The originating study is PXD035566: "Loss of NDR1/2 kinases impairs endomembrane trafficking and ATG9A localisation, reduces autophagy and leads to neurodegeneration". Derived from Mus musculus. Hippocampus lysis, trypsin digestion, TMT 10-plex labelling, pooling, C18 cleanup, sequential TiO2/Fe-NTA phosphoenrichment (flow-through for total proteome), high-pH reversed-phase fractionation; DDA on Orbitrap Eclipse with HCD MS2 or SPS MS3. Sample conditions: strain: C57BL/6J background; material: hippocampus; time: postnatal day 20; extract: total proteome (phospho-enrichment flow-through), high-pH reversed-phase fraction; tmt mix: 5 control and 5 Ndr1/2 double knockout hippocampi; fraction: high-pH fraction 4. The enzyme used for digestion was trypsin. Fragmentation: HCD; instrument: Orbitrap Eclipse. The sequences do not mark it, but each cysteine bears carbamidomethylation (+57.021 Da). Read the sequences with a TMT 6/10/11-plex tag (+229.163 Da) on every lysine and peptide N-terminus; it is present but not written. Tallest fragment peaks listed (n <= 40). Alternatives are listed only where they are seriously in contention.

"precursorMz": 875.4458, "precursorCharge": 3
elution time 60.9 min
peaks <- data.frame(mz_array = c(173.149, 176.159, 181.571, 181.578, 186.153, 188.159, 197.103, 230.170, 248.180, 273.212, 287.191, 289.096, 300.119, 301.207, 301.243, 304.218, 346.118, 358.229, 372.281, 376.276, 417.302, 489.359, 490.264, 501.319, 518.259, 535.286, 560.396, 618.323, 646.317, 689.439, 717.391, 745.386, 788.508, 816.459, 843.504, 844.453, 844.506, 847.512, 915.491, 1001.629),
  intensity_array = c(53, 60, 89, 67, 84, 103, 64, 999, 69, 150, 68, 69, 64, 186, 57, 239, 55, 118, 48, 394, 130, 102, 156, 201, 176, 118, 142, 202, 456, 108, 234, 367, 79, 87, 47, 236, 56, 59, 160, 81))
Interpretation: AGCQVVAPSDM[Oxidation]M[Oxidation]DGRVEAIK (99%)
PTMs: oxidation on M11 and oxidation on M12
Calculated monoisotopic mass: 2623.3174 Da
Error: -0.7 ppm
Explained intensity: 77%
Cleavages seen: 13 of 19
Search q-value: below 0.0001
From protein: Delta-aminolevulinic acid dehydratase (Alad, P10518)
Observed mass: 2623.316 Da
Stretches of unproven order: P8-D13, G14-R15
Peak annotations: 230.170 [cleaved tag]; 273.212 [a(1)]; 289.096 [int. CQ]; 300.119 [int. PSD]; 301.207 [b(1)]; 346.118 [int. GCQ]; 358.229 [b(2)]; 376.276 [y(1)]; 489.359 [y(2)]; 490.264 [a(3)]; 501.319 [y(7)++]; 518.259 [b(3)]; 560.396 [y(3)]; 618.323 [a(4)]; 646.317 [b(4)]; 689.439 [y(4)]; 717.391 [a(5)]; 745.386 [b(5)]; 788.508 [y(5)]; 816.459 [a(6)]; 844.453 [b(6)]; 915.491 [b(7)]; 1001.629 [y(7)]